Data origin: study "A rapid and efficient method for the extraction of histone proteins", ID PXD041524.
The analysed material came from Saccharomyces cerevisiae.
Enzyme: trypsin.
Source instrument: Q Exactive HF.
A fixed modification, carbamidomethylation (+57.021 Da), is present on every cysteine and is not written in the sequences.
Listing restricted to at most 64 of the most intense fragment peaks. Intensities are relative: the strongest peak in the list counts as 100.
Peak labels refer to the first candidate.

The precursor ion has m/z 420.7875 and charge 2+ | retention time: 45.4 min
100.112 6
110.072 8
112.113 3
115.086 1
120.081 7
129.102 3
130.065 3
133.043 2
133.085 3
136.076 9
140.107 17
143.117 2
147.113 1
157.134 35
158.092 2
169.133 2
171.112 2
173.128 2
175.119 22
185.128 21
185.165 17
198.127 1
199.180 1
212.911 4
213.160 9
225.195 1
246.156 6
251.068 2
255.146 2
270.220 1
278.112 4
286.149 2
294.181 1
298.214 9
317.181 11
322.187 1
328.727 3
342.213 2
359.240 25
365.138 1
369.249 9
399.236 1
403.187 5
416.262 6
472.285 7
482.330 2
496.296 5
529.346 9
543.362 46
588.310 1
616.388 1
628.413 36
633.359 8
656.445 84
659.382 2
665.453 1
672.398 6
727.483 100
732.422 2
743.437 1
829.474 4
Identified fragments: 175.119 y1, 246.156 y2, 359.240 y3, 543.362 y4, 656.445 y5, 328.727 y5^2, 727.483 y6, 185.128 b2, 298.214 b3, 482.330 b4, 158.092 y1-17, 342.213 y3-17, 157.134 a2, 270.220 a3, 369.249 internal-ALK[Propionyl]
Peptide: IALK[Propionyl]LAR (90%)
Mods: propionylation on K4
Chemical formula: C39H73N11O9
Explained intensity: 62%
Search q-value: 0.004
Protein match: rRNA-processing protein FCF1 (FCF1, Q05498)
Location: 115-121
Observed mass: 839.560 Da